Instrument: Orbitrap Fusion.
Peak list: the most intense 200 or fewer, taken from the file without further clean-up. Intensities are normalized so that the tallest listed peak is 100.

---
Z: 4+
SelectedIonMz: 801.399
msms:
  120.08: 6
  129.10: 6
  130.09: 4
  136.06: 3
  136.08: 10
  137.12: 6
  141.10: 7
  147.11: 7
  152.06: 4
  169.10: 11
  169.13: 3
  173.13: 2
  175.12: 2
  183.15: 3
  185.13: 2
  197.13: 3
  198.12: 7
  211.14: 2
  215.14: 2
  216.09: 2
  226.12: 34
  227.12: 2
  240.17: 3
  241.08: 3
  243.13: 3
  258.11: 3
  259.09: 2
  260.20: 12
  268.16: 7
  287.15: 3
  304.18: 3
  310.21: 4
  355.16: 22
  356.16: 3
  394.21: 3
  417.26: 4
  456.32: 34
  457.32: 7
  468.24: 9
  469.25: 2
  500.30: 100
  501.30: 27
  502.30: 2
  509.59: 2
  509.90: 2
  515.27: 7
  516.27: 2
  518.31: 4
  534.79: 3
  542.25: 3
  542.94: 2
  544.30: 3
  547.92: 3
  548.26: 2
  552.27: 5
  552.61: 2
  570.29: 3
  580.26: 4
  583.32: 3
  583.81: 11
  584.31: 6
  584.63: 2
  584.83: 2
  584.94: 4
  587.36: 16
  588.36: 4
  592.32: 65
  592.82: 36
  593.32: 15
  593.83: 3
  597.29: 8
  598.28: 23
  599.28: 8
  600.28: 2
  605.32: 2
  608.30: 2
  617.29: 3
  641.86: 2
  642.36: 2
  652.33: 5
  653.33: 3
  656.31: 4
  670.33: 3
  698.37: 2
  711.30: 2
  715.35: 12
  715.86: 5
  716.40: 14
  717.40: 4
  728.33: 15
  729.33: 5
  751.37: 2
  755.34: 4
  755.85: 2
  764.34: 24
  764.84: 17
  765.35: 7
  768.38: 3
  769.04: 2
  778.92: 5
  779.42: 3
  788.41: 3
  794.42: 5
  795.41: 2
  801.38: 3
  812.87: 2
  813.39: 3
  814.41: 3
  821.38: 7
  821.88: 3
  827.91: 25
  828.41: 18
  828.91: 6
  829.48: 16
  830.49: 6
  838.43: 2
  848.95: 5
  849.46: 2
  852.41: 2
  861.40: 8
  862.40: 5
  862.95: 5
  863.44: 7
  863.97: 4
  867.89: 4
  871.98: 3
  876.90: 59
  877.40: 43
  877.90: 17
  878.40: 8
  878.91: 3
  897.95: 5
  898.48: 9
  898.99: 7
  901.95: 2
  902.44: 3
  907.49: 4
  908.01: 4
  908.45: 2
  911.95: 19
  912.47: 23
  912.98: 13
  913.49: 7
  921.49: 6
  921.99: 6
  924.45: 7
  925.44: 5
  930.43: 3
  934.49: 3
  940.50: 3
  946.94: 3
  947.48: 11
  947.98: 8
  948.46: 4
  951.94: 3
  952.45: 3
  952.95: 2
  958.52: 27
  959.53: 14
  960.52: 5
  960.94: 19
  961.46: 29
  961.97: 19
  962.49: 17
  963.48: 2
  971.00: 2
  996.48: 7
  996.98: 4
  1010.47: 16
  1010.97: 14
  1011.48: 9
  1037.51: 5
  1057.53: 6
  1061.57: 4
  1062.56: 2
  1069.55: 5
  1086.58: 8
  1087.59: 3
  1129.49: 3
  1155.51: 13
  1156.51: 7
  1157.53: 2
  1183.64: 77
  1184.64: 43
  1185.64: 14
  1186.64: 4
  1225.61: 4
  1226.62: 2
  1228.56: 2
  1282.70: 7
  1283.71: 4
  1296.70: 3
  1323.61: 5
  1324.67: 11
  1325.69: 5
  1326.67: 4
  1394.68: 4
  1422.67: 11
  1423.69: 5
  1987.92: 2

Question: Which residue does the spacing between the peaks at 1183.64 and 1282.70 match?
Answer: They sit 99.06 apart, and that matches valine (V) (residue mass 99.07).

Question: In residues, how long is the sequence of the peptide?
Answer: The peptide is 27 residues long.

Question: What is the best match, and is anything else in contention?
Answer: FRLT(+79.97)PPS(+79.97)PVRSEPQPAVPQELEMPVLK
Conf.: 98%

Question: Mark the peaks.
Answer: 147.11 [y_1], 260.20 [y_2], 456.32 [y_4], 587.36 [y_5], 716.40 [y_6], 829.48 [y_7], 958.52 [y_8], 1086.58 [y_9], 1183.64 [y_10], 592.32 [y_10++], 1282.70 [y_11], 641.86 [y_11++], 304.18 [b_2], 417.26 [b_3], 598.28 [b_4], 1155.51 [b_9], 656.31 [b_10++], 764.34 [b_12++], 509.90 [b_12+++], 812.87 [b_13++], 542.25 [b_13+++], 876.90 [b_14++], 584.94 [b_14+++], 617.29 [b_15+++], 960.94 [b_16++], 1010.47 [b_17++], 1422.67 [b_24++], 129.10 [y_1-H2O], 130.09 [y_1-NH3], 940.50 [y_8-H2O], 1069.55 [y_9-NH3], 534.79 [y_9-H2O++], 583.32 [y_10-H2O++], 583.81 [y_10-NH3++], 287.15 [b_2-NH3], 500.30 [b_4-H3PO4], 580.26 [b_4-H2O], 861.40 [b_7-H3PO4], 1057.53 [b_9-H3PO4], 715.35 [b_12-H3PO4++], 755.34 [b_12-H2O++], 827.91 [b_14-H3PO4++], 867.89 [b_14-H2O++], 911.95 [b_16-H3PO4++], 951.94 [b_16-H2O++], 141.10 [internal PA-CO], 169.10 [internal PA], 169.13 [internal PV-CO], 197.13 [internal PV], 198.12 [internal PQ-CO], 215.14 [internal EL-CO], 226.12 [internal PQ], 243.13 [internal EL], 258.11 [internal QE], 268.16 [internal PAV], 310.21 [internal PVL], 355.16 [internal EPQ], 394.21 [internal PQPA], 468.24 [internal PQEL], 548.26 [internal RLT(+79.97)P], 597.29 [internal PQELE], 728.33 [internal PQELEM], 120.08 [imm F], 227.12 [internal PQ 13C], 356.16 [internal EPQ 13C], 457.32 [y_4 13C], 469.25 [internal PQEL 13C], 501.30 [b_4-H3PO4 13C], 502.30 [b_4-H3PO4 13C2], 584.31 [y_10-NH3++ 13C], 588.36 [y_5 13C], 592.82 [y_10++ 13C], 593.32 [y_10++ 13C2], 593.83 [y_10++ 13C3], 599.28 [b_4 13C], 600.28 [b_4 13C2], 642.36 [y_11++ 13C], 715.86 [b_12-H3PO4++ 13C], 717.40 [y_6 13C], 729.33 [internal PQELEM 13C], 755.85 [b_12-H2O++ 13C], 764.84 [b_12++ 13C], 765.35 [b_12++ 13C2], 813.39 [b_13++ 13C], 828.41 [b_14-H3PO4++ 13C], 828.91 [b_14-H3PO4++ 13C2], 830.49 [y_7 13C], 862.40 [b_7-H3PO4 13C], 877.40 [b_14++ 13C], 877.90 [b_14++ 13C2], 878.40 [b_14++ 13C3], 912.47 [b_16-H3PO4++ 13C], 912.98 [b_16-H3PO4++ 13C2], 913.49 [b_16-H3PO4++ 13C3], 952.45 [b_16-H2O++ 13C], 952.95 [b_16-H2O++ 13C2], 959.53 [y_8 13C], 960.52 [y_8 13C2], 1010.97 [b_17++ 13C], 1011.48 [b_17++ 13C2], 1087.59 [y_9 13C], 1156.51 [b_9 13C], 1184.64 [y_10 13C], 1185.64 [y_10 13C2], 1186.64 [y_10 13C3], 1283.71 [y_11 13C]

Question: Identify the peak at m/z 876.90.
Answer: At m/z 876.90 the ion is b_14++, which denotes the first 14 residues (FRLTPPSPVRSEPQ), charge 2+.

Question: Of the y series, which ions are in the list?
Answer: y1, y2, y4, y5, y6, y7, y8, y9, y10 and y11.